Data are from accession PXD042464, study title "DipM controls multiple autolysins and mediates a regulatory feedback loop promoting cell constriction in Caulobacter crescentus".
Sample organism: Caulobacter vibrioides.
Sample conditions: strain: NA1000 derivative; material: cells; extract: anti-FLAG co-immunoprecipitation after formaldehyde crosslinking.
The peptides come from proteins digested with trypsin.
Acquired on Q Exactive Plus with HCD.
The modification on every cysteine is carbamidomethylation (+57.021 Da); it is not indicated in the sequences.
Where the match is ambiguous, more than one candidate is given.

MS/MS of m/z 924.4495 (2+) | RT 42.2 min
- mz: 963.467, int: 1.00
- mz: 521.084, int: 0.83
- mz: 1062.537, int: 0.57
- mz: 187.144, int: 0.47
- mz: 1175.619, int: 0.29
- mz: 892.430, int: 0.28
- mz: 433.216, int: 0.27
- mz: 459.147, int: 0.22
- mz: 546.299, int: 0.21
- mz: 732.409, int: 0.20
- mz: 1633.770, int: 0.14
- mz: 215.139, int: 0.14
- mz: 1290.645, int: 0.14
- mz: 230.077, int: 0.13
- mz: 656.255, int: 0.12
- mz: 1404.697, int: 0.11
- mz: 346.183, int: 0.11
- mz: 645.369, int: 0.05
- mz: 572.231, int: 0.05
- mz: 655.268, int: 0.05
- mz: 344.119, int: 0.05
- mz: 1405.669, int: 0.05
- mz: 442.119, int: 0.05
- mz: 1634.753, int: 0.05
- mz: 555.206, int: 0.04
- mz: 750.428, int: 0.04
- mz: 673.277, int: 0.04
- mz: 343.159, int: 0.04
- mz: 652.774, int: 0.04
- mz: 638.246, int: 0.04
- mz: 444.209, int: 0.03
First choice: TINDNDLVACSVLSGNR
Confidence in the match: 99%
Next best: n/a
Modifications: only the fixed ones; Calculated mass: 1846.8843 Da; Precursor mass error: +0.1 ppm; Explained intensity: 76%; Bond coverage: 11 of 16; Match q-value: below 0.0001; Taxon: Caulobacter vibrioides; Residues whose order the peaks leave open: T1-I2, N3-D4, C10-S11, G15-R17
Fragment matches:
* 187.144 = a2+
* 215.139 = b2+
* 230.077 = int. ND
* 343.159 = int. IND
* 344.119 = int. NDN
* 346.183 = y3+
* 433.216 = y4+
* 444.209 = b4+
* 459.147 = int. NDND
* 546.299 = y5+
* 645.369 = y6+
* 655.268 = b6-H2O+
* 656.255 = b6-NH3+
* 673.277 = b6+
* 892.430 = y8+
* 963.467 = y9+
* 1062.537 = y10+
* 1175.619 = y11+
* 1290.645 = y12+
* 1404.697 = y13+
* 1633.770 = y15+